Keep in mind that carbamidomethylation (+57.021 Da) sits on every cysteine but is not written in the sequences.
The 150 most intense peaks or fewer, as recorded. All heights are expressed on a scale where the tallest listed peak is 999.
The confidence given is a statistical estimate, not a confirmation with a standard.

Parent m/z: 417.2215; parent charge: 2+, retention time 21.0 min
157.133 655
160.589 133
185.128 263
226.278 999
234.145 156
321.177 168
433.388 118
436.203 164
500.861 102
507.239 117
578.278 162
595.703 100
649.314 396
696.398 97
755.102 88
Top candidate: ALAAAN(+0.98)SSK (99%)
PTMs: deamidation on N6
Elemental formula: C34H60N10O14
Precursor error: -0.7 ppm
Bonds covered: 6 of 8
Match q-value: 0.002
Observed mass: 832.428 Da
Fragment assignments: a2 at 157.133, b2 at 185.128, y2 at 234.145, y3 at 321.177, y4 at 436.203, y5 at 507.239, y6 at 578.278, y7 at 649.314

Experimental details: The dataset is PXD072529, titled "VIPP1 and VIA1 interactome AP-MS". Species in the dataset: Synechocystis sp. PCC 6803 and Chlamydomonas reinhardtii. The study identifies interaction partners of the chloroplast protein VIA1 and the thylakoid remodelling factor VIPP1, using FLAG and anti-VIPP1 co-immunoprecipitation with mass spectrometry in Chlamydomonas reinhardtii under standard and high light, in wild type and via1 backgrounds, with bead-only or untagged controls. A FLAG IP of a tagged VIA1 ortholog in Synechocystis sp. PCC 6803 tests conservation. The protease here was trypsin. Ion dissociation was performed by HCD.